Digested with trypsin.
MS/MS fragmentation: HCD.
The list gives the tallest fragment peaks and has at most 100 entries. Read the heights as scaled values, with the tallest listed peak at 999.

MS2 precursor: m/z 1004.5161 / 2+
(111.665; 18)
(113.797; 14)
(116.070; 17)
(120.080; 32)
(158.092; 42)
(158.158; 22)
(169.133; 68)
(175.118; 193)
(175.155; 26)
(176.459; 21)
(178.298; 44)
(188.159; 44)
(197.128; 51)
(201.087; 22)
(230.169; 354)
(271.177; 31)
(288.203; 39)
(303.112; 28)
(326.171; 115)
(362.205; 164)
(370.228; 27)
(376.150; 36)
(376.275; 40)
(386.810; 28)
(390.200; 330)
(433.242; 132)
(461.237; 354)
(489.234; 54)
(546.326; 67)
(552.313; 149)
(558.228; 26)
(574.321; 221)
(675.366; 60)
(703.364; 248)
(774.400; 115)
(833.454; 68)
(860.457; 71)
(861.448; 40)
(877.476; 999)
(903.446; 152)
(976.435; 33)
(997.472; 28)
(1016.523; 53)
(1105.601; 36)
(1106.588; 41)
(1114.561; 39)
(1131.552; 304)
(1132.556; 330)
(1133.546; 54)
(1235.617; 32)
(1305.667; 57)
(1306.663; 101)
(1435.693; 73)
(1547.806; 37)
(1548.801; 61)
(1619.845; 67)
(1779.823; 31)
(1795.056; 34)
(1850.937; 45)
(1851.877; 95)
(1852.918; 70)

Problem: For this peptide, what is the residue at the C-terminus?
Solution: R, that is, arginine.

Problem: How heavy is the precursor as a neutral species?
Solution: The neutral mass is 2007.018 Da, from (m/z − 1.00728) × 2.

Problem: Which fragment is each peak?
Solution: y1 +R 175.118, y2 +L 288.203, y4 +YT 552.313, y7 +PVE 877.476, y11 1305.667, y13 +IE 1547.806, b1 +[TMT6plex]-C[Carbamidomethyl] 390.200, b2 +A 461.237, b3 +I 574.321, b4 +E 703.364, b5 +A 774.400, b6 +E 903.446, b7 +L 1016.523, b8 +D 1131.552, y1-NH3 158.092, y2-NH3 271.177, y7-NH3 860.457, a1 362.205, a2 433.242, a3 546.326, a4 675.366, int(PV-CO) 169.133, int(PV) 197.128, int(EA) 201.087, int(LDP) 326.171, int(PVEY) 489.234, tag ion 230.169, b8 13C 1132.556, y13 13C 1548.801

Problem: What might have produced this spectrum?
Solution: [TMT6plex]-C[Carbamidomethyl]AIEAELDPVEYTLR (confidence 99%)